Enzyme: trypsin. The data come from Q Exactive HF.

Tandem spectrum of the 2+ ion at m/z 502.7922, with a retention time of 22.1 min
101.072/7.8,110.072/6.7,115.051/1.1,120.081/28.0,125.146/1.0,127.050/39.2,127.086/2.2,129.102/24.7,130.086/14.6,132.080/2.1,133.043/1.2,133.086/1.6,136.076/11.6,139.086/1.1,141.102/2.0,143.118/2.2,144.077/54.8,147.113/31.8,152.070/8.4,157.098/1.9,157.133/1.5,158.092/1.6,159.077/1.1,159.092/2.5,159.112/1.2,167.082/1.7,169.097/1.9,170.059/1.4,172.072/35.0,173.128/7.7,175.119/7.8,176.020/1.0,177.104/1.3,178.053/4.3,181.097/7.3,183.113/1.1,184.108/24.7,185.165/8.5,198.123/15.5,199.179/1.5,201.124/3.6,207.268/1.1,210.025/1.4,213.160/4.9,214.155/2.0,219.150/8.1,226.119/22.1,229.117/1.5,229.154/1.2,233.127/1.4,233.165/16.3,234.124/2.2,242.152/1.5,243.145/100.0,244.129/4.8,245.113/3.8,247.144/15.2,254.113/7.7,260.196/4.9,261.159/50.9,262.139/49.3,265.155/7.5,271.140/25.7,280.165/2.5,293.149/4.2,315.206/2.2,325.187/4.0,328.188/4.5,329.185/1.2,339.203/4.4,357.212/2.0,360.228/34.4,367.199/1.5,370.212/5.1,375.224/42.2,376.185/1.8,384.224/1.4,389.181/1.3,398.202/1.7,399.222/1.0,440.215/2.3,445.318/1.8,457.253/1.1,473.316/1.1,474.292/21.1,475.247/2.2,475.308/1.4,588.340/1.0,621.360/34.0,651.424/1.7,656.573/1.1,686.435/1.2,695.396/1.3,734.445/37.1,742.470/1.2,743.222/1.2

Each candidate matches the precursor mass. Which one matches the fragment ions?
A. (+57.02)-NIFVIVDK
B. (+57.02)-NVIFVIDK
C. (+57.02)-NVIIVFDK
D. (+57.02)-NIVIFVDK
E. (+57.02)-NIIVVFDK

Best fit: B
b and y ions with a match: 4 for A, 9 for B, 7 for C, 5 for D and 3 for E.

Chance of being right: 0.85
Fragment ions:
- 147.113: y1
- 262.139: y2
- 375.224: y3
- 474.292: y4
- 621.360: y5
- 734.445: y6
- 172.072: b1
- 271.140: b2
- 384.224: b3
- 129.102: y1-H2O
- 130.086: y1-NH3
- 244.129: y2-H2O
- 245.113: y2-NH3
- 357.212: y3-H2O
- 254.113: b2-NH3
- 367.199: b3-NH3
- 144.077: a1
- 243.145: a2
- 185.165: VI-CO internal
- 201.124: ID-CO internal
- 213.160: VI internal
- 219.150: FV-CO internal
- 229.117: ID internal
- 233.165: IF-CO internal
- 247.144: FV internal
- 261.159: IF internal
- 328.188: VID internal
- 360.228: VIF internal
- 120.081: immonium F